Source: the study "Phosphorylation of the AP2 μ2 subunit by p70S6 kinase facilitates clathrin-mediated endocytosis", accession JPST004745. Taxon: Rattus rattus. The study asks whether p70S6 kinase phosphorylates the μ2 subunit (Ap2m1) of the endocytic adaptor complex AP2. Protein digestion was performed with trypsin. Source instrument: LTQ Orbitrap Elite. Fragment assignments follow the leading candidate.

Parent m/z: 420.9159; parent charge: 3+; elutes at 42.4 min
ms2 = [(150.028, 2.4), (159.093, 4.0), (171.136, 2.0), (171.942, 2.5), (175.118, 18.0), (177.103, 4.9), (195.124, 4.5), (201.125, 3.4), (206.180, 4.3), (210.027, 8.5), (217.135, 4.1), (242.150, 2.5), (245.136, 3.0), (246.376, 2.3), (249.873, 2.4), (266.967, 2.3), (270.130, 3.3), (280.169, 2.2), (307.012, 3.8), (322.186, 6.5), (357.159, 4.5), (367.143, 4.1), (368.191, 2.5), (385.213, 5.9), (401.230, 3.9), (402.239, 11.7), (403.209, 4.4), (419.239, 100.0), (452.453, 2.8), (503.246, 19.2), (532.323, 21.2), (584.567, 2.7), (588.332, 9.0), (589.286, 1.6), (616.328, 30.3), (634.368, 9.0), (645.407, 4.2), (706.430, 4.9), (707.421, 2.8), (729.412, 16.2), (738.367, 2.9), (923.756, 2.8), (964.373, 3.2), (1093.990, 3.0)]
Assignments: 175.118 -> y1, 322.186 -> y2, 419.239 -> y3, 532.323 -> y4, 645.407 -> y5, 503.246 -> b4, 616.328 -> b5, 729.412 -> b6, 401.230 -> y3-18, 588.332 -> a5
Peptide call: (cam)-TTKDIILPFR
ID confidence: 0.35
Next best: TTK(cam)DIILPFR, probability 0.30; TTKD(cam)IILPFR, probability 0.10; none of these, probability 0.25
Positional isomers that this scan does not fully resolve.
Neutral mass: 1259.726 Da